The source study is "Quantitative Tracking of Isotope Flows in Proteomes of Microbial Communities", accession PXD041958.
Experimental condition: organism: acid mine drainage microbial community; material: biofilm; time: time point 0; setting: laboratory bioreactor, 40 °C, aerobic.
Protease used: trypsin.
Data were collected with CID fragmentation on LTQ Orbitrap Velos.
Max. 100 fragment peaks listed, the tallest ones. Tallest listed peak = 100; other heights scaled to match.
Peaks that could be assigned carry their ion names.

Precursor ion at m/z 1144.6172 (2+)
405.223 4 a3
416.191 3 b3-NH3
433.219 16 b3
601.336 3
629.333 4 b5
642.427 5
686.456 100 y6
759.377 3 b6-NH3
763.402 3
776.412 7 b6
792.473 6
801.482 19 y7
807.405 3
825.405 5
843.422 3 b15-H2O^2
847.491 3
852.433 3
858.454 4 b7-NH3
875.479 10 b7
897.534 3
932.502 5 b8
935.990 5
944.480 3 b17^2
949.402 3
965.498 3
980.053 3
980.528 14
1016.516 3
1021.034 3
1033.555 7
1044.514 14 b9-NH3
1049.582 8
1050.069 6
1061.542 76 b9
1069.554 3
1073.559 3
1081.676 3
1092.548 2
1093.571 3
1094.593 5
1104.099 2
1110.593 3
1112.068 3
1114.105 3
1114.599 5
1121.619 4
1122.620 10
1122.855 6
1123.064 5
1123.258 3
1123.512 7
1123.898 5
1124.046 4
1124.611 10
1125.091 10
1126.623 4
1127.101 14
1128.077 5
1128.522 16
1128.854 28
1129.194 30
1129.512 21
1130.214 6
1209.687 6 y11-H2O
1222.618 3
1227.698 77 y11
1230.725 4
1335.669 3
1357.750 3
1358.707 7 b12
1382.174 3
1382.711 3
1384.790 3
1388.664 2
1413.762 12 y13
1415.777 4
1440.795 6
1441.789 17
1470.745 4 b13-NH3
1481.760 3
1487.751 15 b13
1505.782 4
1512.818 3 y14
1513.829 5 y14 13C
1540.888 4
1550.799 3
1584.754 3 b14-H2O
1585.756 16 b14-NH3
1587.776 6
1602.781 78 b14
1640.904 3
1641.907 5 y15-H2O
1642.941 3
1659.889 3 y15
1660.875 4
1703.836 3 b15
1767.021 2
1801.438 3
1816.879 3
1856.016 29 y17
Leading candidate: RFQ[+0.9840]PVFVGEPSIEDTIAILR
Confidence in the match: 0.95
Mods: deamidation on Q3
Molecular formula: C105H166N26O31
Mass error: -0.6 ppm
Share of listed intensity explained: 57%
Backbone bonds with an ion: 11 of 19
Precursor neutral mass: 2287.220 Da